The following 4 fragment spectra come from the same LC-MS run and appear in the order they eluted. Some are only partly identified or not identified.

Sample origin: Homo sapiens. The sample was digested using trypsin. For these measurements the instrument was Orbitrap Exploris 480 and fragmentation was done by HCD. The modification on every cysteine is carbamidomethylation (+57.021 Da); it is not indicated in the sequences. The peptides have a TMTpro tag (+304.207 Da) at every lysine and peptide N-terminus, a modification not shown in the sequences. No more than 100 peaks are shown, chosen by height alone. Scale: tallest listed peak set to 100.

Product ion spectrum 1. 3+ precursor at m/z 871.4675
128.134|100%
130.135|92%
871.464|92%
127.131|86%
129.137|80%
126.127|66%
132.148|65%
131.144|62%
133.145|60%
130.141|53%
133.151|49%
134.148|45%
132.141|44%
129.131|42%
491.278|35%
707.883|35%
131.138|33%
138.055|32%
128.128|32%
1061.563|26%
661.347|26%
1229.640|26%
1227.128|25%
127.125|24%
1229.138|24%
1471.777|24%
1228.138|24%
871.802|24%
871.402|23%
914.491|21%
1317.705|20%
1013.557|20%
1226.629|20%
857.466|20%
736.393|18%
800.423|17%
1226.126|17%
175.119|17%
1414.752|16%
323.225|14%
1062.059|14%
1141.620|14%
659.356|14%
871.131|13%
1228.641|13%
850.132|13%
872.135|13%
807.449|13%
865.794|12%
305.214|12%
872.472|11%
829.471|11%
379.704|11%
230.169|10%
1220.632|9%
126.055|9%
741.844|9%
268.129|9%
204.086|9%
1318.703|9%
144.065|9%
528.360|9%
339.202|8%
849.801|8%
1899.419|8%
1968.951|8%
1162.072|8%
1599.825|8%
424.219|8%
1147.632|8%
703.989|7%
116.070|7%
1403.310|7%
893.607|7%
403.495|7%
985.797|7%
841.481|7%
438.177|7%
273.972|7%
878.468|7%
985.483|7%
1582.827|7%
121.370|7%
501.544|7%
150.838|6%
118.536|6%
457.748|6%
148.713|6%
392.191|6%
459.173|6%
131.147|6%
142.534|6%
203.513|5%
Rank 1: GEP[Oxidation]GPVGVQGPP[Oxidation]GPAGEEGKR - likely, 75%
Assignments: tag reporter = 126.127, tag reporter = 127.125, tag reporter = 127.131, tag reporter = 128.128, tag reporter = 128.134, tag reporter = 129.131, tag reporter = 129.137, tag reporter = 130.135, tag reporter = 130.141, tag reporter = 131.138, tag reporter = 131.144, tag reporter = 131.147, tag reporter = 132.141, tag reporter = 132.148, tag reporter = 133.145, tag reporter = 133.151, tag reporter = 134.148, y1 = 175.119, internal P[Oxidation]GP = 268.129, intact tag = 305.214, internal P[Oxidation]GPVG = 424.219, b2 = 491.278, y10(2+) = 659.356, b4 = 661.347, y11(2+) = 707.883, y12(2+) = 736.393, y13(2+) = 800.423, a6 = 829.471, b6 = 857.466, parent-NH3(3+) = 865.794, parent(3+) = 871.464, parent(3+) 13C = 871.802, parent(3+) 13C2 = 872.135, parent(3+) 13C3 = 872.472, y15(2+) = 878.468, b7 = 914.491, b8 = 1013.557, y19(2+) = 1061.563, y19(2+) 13C = 1062.059, b9 = 1141.620, y8 = 1147.632, y10 = 1317.705, y10 13C = 1318.703, y11 = 1414.752, y12 = 1471.777, y13 = 1599.825

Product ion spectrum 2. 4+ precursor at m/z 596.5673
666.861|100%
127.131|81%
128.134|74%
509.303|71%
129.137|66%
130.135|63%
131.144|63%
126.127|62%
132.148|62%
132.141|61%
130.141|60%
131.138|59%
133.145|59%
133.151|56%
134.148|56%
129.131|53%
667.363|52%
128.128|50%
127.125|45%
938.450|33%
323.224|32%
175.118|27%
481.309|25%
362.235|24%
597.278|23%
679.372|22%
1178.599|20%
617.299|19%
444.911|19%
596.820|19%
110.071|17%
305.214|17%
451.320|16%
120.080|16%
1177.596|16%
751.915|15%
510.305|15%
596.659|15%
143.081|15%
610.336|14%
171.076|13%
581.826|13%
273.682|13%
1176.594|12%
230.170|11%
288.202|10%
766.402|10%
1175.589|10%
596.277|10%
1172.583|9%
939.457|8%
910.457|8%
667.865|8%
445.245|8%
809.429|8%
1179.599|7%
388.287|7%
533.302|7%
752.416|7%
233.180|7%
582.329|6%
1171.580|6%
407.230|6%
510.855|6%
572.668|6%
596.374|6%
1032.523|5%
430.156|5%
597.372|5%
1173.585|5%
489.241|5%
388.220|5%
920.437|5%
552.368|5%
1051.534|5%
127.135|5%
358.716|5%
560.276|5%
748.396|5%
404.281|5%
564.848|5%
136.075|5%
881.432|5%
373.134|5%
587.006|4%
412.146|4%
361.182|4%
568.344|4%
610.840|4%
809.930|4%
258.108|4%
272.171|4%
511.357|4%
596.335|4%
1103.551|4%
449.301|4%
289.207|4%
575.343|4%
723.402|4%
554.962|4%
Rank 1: GFP[Oxidation]GSDGLP[Oxidation]GP[Oxidation]KGAQGER - likely, 75%
Assignments: immonium F = 120.080, tag reporter = 126.127, tag reporter = 127.125, tag reporter = 127.131, tag reporter = 127.135, tag reporter = 128.128, tag reporter = 128.134, tag reporter = 129.131, tag reporter = 129.137, tag reporter = 130.135, tag reporter = 130.141, tag reporter = 131.138, tag reporter = 131.144, tag reporter = 132.141, tag reporter = 132.148, tag reporter = 133.145, tag reporter = 133.151, tag reporter = 134.148, internal P[Oxidation]G-CO = 143.081, internal P[Oxidation]G = 171.076, y1 = 175.118, internal P[Oxidation]GS = 258.108, intact tag = 305.214, y3 = 361.182, b1 = 362.235, internal P[Oxidation]GSD = 373.134, y8(3+) = 388.220, y9(3+) = 407.230, internal P[Oxidation]GSDG = 430.156, y10(3+) = 444.911, y10(3+) 13C = 445.245, a2 = 481.309, y4 = 489.241, b2 = 509.303, b2 13C = 510.305, y5 = 560.276, y8(2+) = 581.826, y8(2+) 13C = 582.329, y9(2+) = 610.336, y9(2+) 13C = 610.840, y6 = 617.299, y10(2+) = 666.861, y10(2+) 13C = 667.363, y10(2+) 13C2 = 667.865, b4 = 679.372, y11(2+) = 723.402, b5-H2O = 748.396, y12(2+) = 751.915, y12(2+) 13C = 752.416, b5 = 766.402, y13(2+) = 809.429, y13(2+) 13C = 809.930, b6 = 881.432, a7 = 910.457, b7-H2O = 920.437, b7 = 938.450, b7 13C = 939.457, b8 = 1051.534

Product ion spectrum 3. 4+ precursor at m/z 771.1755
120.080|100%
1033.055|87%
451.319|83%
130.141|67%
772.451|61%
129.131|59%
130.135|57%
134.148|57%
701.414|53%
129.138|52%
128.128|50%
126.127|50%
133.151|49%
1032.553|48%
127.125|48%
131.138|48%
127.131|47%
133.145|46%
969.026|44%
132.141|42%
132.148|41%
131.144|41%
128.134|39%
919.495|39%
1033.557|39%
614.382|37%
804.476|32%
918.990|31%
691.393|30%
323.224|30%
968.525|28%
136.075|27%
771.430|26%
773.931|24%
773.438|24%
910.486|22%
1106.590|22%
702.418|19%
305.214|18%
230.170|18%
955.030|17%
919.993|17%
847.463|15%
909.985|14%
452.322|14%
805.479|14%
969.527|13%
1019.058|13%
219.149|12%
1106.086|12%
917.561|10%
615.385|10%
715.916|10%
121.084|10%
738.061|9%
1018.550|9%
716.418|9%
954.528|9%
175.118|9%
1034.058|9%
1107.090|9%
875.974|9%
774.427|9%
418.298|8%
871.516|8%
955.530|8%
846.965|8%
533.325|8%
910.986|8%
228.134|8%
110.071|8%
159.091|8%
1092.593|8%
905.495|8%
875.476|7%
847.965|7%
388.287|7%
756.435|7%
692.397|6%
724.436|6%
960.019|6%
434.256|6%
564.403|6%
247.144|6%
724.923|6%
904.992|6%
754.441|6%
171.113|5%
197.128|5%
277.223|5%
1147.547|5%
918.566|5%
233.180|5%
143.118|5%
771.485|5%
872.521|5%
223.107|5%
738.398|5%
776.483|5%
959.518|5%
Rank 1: EVTGIITQGARN[Deamidated]FGSVQFVASYK - very likely, 95%
Monoisotopic mass: 3080.6792 Da | Order not shown by the fragments: T3-G4, T7-R11, N12-F13, V19-A20
Assignments: immonium F = 120.080, immonium F 13C = 121.084, tag reporter = 126.127, tag reporter = 127.125, tag reporter = 127.131, tag reporter = 128.128, tag reporter = 128.134, tag reporter = 129.131, tag reporter = 129.138, tag reporter = 130.135, tag reporter = 130.141, tag reporter = 131.138, tag reporter = 131.144, tag reporter = 132.141, tag reporter = 132.148, tag reporter = 133.145, tag reporter = 133.151, tag reporter = 134.148, immonium Y = 136.075, internal GI-CO = 143.118, internal GI = 171.113, internal FV-CO = 219.149, internal VQ = 228.134, internal FV = 247.144, intact tag = 305.214, b1 = 434.256, y1 = 451.319, y1 13C = 452.322, b2 = 533.325, y2 = 614.382, y2 13C = 615.385, b4 = 691.393, b4 13C = 692.397, y3 = 701.414, y3 13C = 702.418, b11(2+) = 715.916, b11(2+) 13C = 716.418, y4-H2O = 754.441, a5 = 776.483, b5 = 804.476, b5 13C = 805.479, b13(2+) = 846.965, b13(2+) 13C = 847.463, b13(2+) 13C2 = 847.965, y5 = 871.516, y5 13C = 872.521, b14(2+) = 875.476, b14(2+) 13C = 875.974, b15-H2O(2+) = 909.985, b15-H2O(2+) 13C = 910.486, b15-H2O(2+) 13C2 = 910.986, b6 = 917.561, b6 13C = 918.566, b15(2+) = 918.990, b15(2+) 13C = 919.495, b15(2+) 13C2 = 919.993, b16-H2O(2+) = 959.518, b16-NH3(2+) = 960.019, b16(2+) = 968.525, b16(2+) 13C = 969.026, b16(2+) 13C2 = 969.527, b17(2+) = 1032.553, b17(2+) 13C = 1033.055, b17(2+) 13C2 = 1033.557, b17(2+) 13C3 = 1034.058, b18(2+) = 1106.086, b18(2+) 13C = 1106.590, b18(2+) 13C2 = 1107.090

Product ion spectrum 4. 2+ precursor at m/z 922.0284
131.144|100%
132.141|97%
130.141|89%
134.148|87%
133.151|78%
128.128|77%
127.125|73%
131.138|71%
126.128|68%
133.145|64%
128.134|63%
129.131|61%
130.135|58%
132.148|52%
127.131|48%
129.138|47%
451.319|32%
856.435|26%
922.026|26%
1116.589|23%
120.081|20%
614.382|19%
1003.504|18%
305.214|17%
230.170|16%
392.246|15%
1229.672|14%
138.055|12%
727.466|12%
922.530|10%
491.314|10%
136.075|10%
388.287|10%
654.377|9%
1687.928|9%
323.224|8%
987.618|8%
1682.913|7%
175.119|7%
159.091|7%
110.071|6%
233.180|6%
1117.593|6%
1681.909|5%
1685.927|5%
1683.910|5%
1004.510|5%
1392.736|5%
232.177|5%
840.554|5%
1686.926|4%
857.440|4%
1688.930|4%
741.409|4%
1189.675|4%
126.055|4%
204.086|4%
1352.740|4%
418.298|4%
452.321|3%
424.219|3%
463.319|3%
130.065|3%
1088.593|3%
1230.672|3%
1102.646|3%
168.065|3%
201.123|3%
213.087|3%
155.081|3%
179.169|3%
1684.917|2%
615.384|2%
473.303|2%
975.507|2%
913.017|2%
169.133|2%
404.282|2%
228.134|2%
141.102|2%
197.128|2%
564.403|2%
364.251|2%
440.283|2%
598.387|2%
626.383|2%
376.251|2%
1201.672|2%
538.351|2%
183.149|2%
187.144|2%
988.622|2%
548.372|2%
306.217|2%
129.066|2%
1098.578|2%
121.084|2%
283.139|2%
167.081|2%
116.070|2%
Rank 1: SVYSDFLLYK - near certain, 99%
Monoisotopic mass: 1842.0424 Da | Order not shown by the fragments: none
Assignments: immonium F = 120.081, immonium F 13C = 121.084, tag reporter = 126.128, tag reporter = 127.125, tag reporter = 127.131, tag reporter = 128.128, tag reporter = 128.134, tag reporter = 129.131, tag reporter = 129.138, tag reporter = 130.135, tag reporter = 130.141, tag reporter = 131.138, tag reporter = 131.144, tag reporter = 132.141, tag reporter = 132.148, tag reporter = 133.145, tag reporter = 133.151, tag reporter = 134.148, immonium Y = 136.075, intact tag = 305.214, intact tag 13C = 306.217, a1 = 364.251, b1 = 392.246, y1 = 451.319, y1 13C = 452.321, a2 = 463.319, b2-H2O = 473.303, b2 = 491.314, y2 = 614.382, y2 13C = 615.384, a3 = 626.383, b3 = 654.377, y3 = 727.466, b4 = 741.409, y4 = 840.554, b5 = 856.435, b5 13C = 857.440, parent-H2O(2+) = 913.017, parent(2+) = 922.026, parent(2+) 13C = 922.530, a6 = 975.507, y5 = 987.618, y5 13C = 988.622, b6 = 1003.504, b6 13C = 1004.510, a7 = 1088.593, b7-H2O = 1098.578, y6 = 1102.646, b7 = 1116.589, b7 13C = 1117.593, y7 = 1189.675, a8 = 1201.672, b8 = 1229.672, b8 13C = 1230.672, y8 = 1352.740, b9 = 1392.736